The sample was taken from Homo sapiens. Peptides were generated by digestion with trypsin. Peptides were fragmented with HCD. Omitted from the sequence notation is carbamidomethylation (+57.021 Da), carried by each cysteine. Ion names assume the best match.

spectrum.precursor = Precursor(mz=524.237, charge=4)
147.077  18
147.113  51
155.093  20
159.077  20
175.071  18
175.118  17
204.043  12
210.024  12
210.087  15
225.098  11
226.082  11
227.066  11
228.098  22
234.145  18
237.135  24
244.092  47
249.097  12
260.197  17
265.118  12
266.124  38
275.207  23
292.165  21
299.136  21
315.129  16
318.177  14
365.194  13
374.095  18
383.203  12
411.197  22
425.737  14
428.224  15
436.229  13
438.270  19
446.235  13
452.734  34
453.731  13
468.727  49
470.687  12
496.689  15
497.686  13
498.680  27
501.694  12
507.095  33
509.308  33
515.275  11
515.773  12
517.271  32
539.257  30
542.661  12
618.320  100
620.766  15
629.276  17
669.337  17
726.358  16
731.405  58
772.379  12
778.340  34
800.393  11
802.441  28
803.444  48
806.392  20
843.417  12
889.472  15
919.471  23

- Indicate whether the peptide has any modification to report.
  Modifications to report: none.

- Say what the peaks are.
  147.113 (y1), 275.207 (y2), 438.270 (y3), 509.308 (y4), 669.337 (y5), 726.358 (y6), 778.340 (y13++), 175.071 (b2), 411.197 (b4), 539.257 (b5), 620.766 (b11++), 147.077 (a2), 383.203 (a4), 365.194 (internal VHQ)

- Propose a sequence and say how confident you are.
  1. SSVHQPGSHYCQGCAYKK, probability 0.99

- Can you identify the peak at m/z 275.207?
  Identity of m/z 275.207: y2 - the last 2 residues (KK), charge 1+.

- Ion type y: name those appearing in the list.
  y1, y2, y3, y4, y5, y6 and y13.

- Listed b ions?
  b2, b4, b5 and b11.